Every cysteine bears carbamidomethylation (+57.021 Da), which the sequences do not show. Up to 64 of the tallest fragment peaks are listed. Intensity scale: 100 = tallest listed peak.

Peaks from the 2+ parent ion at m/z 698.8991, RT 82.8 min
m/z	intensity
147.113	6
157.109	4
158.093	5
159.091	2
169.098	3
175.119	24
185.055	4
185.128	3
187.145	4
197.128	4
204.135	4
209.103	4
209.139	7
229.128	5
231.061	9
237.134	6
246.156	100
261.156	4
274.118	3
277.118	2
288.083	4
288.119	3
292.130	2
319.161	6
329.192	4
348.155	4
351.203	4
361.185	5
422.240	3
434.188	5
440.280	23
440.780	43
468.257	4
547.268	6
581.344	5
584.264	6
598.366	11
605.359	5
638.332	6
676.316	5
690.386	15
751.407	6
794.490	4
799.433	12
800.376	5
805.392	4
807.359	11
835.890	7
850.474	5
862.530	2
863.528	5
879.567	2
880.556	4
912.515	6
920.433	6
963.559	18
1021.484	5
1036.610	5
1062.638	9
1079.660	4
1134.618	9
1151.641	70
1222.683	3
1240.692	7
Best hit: RTNIIPVIEDAR
ID confidence: 0.95
Chemical formula: C60H105N19O19
Backbone bonds with an ion: 7 of 11
Precursor neutral mass: 1395.784 Da
Peak annotations: 157.109 [y1-H2O] | 158.093 [y1-NH3] | 175.119 [y1] | 197.128 [internal PV] | 229.128 [y2-NH3] | 246.156 [y2] | 361.185 [y3] | 468.257 [b4-NH3] | 581.344 [b5-NH3] | 598.366 [b5] | 690.386 [parent-NH3 2+] | 794.490 [b7] | 799.433 [y7] | 912.515 [y8] | 1036.610 [b9] | 1134.618 [b10-NH3] | 1151.641 [b10] | 1222.683 [b11] | 1240.692 [y11]

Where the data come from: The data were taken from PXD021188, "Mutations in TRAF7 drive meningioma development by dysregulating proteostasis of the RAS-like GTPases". Taxon: Homo sapiens. Experimental condition: material: primary meningeal cells; extract: tryptic digest, total proteome. Peptides were produced with trypsin as the protease. Analysis was carried out on Q Exactive HF.